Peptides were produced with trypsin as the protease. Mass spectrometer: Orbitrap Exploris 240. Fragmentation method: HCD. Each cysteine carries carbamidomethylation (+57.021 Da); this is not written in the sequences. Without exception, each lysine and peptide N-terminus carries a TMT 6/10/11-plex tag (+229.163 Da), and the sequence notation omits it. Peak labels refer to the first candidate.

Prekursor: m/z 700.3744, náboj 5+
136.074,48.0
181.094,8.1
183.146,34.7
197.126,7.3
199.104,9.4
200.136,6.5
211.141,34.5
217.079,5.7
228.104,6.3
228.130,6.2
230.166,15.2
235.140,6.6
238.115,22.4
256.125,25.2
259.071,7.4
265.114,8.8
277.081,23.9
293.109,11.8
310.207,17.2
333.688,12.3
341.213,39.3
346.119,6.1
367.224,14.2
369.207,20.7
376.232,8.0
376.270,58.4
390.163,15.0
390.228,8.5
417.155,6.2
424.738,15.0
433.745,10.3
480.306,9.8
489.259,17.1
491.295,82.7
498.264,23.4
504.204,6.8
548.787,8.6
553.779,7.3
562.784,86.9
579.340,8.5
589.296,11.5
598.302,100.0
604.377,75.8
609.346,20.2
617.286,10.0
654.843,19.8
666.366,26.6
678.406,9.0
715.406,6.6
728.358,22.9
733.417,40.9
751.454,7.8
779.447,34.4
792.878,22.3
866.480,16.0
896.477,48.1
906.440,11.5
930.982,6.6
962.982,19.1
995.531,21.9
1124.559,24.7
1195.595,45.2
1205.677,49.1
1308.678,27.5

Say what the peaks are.
- 376.270: y(1)
- 491.295: y(2)
- 604.377: y(3)
- 733.417: y(4)
- 896.477: y(5)
- 1205.677: y(8)
- 367.224: b(1)
- 480.306: b(2)
- 609.346: b(3)
- 666.366: b(4)
- 333.688: b(4)^2
- 779.447: b(5)
- 390.228: b(5)^2
- 866.480: b(6)
- 433.745: b(6)^2
- 498.264: b(7)^2
- 1124.559: b(8)
- 562.784: b(8)^2
- 1195.595: b(9)
- 598.302: b(9)^2
- 1308.678: b(10)
- 654.843: b(10)^2
- 728.358: b(11)^2
- 792.878: b(12)^2
- 906.440: b(14)^2
- 962.982: b(15)^2
- 715.406: y(4)-H2O
- 424.738: b(6)-H2O^2
- 489.259: b(7)-H2O^2
- 553.779: b(8)-H2O^2
- 589.296: b(9)-H2O^2
- 751.454: a(5)
- 181.094: internal PT-H2O
- 183.146: internal LP-CO
- 199.104: internal PT
- 200.136: internal LN-CO
- 211.141: internal LP
- 217.079: internal SE
- 228.130: internal LN
- 238.115: internal PTG-H2O
- 256.125: internal PTG
- 259.071: internal M(+15.99)E-H2O
- 265.114: internal YE-CO
- 277.081: internal M(+15.99)E
- 293.109: internal YE
- 310.207: internal PIV
- 341.213: internal LNL
- 346.119: internal SEE
- 369.207: internal LPTG
- 390.163: internal IM(+15.99)E
- 417.155: internal SEEA
- 504.204: internal M(+15.99)ELN
- 579.340: internal PTGIPI
- 136.074: Y immonium
- 230.166: tag ion

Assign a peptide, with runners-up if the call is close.
1. HLEGLSEEAIM(+15.99)ELNLPTGIPIVYELDK (firm)